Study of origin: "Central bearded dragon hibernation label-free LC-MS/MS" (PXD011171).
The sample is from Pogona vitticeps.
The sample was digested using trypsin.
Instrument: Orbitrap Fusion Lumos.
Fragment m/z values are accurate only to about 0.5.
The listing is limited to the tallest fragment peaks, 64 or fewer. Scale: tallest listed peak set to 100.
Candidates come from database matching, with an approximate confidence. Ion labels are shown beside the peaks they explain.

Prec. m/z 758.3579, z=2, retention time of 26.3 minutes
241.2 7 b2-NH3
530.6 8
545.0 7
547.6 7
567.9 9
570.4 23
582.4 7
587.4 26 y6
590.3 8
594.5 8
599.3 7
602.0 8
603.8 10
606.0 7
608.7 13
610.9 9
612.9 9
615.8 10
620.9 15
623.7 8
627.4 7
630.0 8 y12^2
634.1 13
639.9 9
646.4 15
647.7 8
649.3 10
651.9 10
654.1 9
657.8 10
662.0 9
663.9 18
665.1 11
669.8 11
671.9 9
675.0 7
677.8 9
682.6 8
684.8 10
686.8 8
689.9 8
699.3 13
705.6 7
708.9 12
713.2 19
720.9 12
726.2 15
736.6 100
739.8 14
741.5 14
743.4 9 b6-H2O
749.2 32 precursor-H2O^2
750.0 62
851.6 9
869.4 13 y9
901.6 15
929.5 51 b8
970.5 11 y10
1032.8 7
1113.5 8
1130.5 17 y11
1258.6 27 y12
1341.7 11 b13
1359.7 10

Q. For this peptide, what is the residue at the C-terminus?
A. Arginine (R)

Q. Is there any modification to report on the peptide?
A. Yes: carbamidomethylation on C4.

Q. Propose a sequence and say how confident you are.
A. TRQC[Carbamidomethyl]TNPAPSNGGR (0.99)

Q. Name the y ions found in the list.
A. y6, y9, y10, y11 and y12.

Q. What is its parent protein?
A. Complement component C8 alpha chain (C8A, A0A6J0TES6), residues 573 to 586.

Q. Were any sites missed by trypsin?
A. After R2; 1 in total.

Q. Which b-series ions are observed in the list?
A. b8 and b13.